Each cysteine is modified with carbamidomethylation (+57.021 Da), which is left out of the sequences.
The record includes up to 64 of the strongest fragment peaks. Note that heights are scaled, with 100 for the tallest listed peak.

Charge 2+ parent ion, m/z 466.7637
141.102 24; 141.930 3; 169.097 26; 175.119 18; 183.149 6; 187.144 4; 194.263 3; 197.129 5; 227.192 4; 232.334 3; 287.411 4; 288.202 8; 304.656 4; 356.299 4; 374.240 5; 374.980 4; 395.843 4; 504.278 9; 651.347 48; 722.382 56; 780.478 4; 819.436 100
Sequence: IPAFSEIR, 99%
Modifications: none
Bonds covered: 6 of 7
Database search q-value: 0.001
Source protein: Target of EGR1 protein 1 (parn-2, Q9NA76)
Peaks accounted for: int PA-CO 141.102; int PA 169.097; y(1) 175.119; a(2) 183.149; y(2) 288.202; y(4) 504.278; y(5) 651.347; y(6) 722.382; y(7) 819.436

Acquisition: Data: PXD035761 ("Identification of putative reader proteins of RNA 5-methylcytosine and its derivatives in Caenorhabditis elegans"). Organism of origin: Caenorhabditis elegans. RNA pulldown study to find proteins that read 5-methylcytosine (m5C) and its oxidised derivatives (hm5C, hm5Cm, f5C) in C. elegans. Biotinylated RNA baits carrying modified cytosines in single-strand, double-strand and loop contexts were incubated with whole-worm lysates from gravid adults, with beads-only and unmodified-C baits as controls, in biological triplicate. Sample conditions: material: whole worm lysate, RNA bait pulldown; time: gravid adult; medium: NGM plates with E. coli HB101. Cleaved with trypsin. The spectra were recorded on Q Exactive. Fragment m/z values are singly charged equivalents where a charge could be assigned, and as recorded otherwise.